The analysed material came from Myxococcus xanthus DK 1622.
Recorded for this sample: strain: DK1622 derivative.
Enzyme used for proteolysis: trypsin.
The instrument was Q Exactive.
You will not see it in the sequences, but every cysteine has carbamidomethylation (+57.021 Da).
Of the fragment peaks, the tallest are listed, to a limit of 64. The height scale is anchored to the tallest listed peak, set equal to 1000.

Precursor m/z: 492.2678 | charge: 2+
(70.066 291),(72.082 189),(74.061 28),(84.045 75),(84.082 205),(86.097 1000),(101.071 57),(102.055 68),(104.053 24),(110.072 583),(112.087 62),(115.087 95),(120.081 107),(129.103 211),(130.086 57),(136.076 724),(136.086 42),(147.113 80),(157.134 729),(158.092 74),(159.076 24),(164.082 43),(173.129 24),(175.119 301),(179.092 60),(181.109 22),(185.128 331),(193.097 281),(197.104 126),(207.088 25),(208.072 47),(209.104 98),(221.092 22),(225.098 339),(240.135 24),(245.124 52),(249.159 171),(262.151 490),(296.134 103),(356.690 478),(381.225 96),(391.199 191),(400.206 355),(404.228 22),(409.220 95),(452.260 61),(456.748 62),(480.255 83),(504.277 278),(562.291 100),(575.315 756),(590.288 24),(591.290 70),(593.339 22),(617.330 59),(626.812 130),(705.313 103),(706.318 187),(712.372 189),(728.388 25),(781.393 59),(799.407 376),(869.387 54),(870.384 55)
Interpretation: ALSHALESR
ID confidence: 99%
Next best: none close
Mods: none
Formula: C41H70N14O14
Theoretical neutral mass: 982.5196 Da
Error: +1.5 ppm
Protein match: WD domain G-beta repeat/PBS lyase HEAT-like repeat protein (MXAN_0142, Q1DFZ8)
Precursor neutral mass: 982.521 Da
Stretches of unproven order: none
What each peak is:
(70.066 291) none,(72.082 189) none,(74.061 28) none,(84.045 75) immonium E-H2O,(84.082 205) none,(86.097 1000) immonium L/I,(101.071 57) none,(102.055 68) immonium E,(104.053 24) none,(110.072 583) immonium H,(112.087 62) immonium R-NH3,(115.087 95) none,(120.081 107) none,(129.103 211) none,(130.086 57) none,(136.076 724) none,(136.086 42) none,(147.113 80) none,(157.134 729) a2,(158.092 74) y1-NH3,(159.076 24) none,(164.082 43) none,(173.129 24) none,(175.119 301) y1,(179.092 60) none,(181.109 22) internal HA-CO,(185.128 331) b2,(193.097 281) none,(197.104 126) internal SH-CO,(207.088 25) internal SH-H2O,(208.072 47) none,(209.104 98) internal HA,(221.092 22) none,(225.098 339) internal SH,(240.135 24) none,(245.124 52) y2-NH3,(249.159 171) none,(262.151 490) y2,(296.134 103) internal SHA,(356.690 478) y6^2,(381.225 96) a4,(391.199 191) none,(400.206 355) y7^2,(404.228 22) none,(409.220 95) b4,(452.260 61) a5,(456.748 62) y8^2,(480.255 83) b5,(504.277 278) y4,(562.291 100) none,(575.315 756) y5,(590.288 24) none,(591.290 70) none,(593.339 22) b6,(617.330 59) none,(626.812 130) none,(705.313 103) none,(706.318 187) none,(712.372 189) y6,(728.388 25) none,(781.393 59) y7-H2O,(799.407 376) y7,(869.387 54) none,(870.384 55) none